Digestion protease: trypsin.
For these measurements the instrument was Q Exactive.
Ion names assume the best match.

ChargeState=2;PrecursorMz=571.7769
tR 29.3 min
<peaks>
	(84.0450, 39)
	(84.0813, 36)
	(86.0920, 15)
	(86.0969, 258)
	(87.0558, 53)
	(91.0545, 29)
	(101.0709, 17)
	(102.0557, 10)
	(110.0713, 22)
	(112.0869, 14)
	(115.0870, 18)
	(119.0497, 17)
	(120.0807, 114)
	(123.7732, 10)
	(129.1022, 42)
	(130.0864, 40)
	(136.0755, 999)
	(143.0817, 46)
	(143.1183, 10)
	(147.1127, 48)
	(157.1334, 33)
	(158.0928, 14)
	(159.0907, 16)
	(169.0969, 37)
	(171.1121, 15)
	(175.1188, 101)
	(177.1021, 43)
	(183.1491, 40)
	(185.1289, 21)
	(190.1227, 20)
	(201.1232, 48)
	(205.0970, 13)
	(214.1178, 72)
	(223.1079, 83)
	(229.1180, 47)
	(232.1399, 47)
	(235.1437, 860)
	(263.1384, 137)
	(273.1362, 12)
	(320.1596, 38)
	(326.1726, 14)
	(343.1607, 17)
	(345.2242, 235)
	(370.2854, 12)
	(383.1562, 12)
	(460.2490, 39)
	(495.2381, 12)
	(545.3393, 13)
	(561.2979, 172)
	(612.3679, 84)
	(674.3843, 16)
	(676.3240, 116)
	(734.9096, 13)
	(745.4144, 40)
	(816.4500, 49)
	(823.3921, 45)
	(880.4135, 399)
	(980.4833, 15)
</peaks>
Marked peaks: y1+ = 175.12 | y2+ = 232.14 | y3+ = 345.22 | y4+ = 460.25 | y5+ = 561.30 | y6+ = 676.32 | y7+ = 823.39 | y8+ = 880.41 | b2+ = 263.14 | b3+ = 320.16 | y1-NH3+ = 158.09 | a2+ = 235.14 | internal IG-CO = 143.12 | internal IG = 171.11 | internal GF-CO = 177.10 | internal DI-CO = 201.12 | internal GF = 205.10 | internal DI = 229.12 | L/I immonium = 86.10 | R-NH3 immonium = 112.09 | F immonium = 120.08 | Y immonium = 136.08
Candidate: YVGFDTDIGR (0.99)
Theoretical neutral mass: 1141.5404 Da
Cleavages seen: 8 of 9
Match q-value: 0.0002
Measured neutral mass: 1141.539 Da